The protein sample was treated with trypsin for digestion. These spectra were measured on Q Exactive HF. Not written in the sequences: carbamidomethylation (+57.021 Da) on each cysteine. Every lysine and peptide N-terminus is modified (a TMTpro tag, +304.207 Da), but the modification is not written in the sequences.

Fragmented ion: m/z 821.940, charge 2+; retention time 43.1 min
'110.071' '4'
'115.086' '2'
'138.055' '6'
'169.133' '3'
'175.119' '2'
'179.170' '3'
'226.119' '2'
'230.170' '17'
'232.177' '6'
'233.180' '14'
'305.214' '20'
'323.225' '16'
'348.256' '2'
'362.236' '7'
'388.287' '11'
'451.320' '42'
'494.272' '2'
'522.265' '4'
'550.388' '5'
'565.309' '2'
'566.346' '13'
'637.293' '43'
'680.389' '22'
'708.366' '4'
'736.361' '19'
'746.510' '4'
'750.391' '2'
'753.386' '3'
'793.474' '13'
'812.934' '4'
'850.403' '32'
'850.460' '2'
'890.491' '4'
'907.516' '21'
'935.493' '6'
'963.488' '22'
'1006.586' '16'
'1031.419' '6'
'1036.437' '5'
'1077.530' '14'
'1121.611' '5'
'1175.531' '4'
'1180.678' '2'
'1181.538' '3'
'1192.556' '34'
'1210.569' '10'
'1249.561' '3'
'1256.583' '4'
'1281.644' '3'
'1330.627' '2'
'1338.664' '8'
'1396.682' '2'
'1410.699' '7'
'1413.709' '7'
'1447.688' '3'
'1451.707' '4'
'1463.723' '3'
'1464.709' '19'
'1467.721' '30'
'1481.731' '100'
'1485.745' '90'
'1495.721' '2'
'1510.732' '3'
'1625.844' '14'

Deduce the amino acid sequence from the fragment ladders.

For the precursor at m/z 821.940 in charge state 2+, the neutral mass is 1641.865 Da.

From the C-terminus, the y series, with water plus one proton (19.018) as its origin:
y1 451.320: +432.302 = K(+304.21)
y2 566.346: +115.026 = D
y3 680.389: +114.043 = N
y4 793.474: +113.085 = L/I
y5 907.516: +114.042 = N
y6 1006.586: +99.070 = V
y7 1121.611: +115.025 = D
y8 1281.644: +160.033 = C(+57.02)
Delta mass, final y ion to intact peptide (MH+): 361.23 = G with the terminal +304.21

b ions: N-terminus first, starting mass one proton (1.007):
b1 362.236: +361.229 = G with the terminal +304.21
b2 522.265: +160.029 = C(+57.02)
b3 637.293: +115.028 = D
b4 736.361: +99.068 = V
b5 850.403: +114.042 = N
b6 963.488: +113.085 = L/I
b7 1077.530: +114.042 = N
b8 1192.556: +115.026 = D
Whole peptide (MH+, less water) minus the last b ion: 432.31 = K(+304.21)

The peptide comes out as GCDVNLNDK, calculated mass 1641.864 Da. These steps cannot tell L from I.

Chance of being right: 0.99
Peaks accounted for:
637.293,b3
451.320,y1
1192.556,b8
850.403,b5
680.389,y3
963.488,b6
907.516,y5
305.214,tag ion
736.361,b4
1006.586,y6
1077.530,b7
793.474,y4
566.346,y2
362.236,b1
935.493,a6
1121.611,y7
522.265,b2
812.934,p-18(2+)
890.491,y5-17
1175.531,b8-17
708.366,a4
1281.644,y8
494.272,a2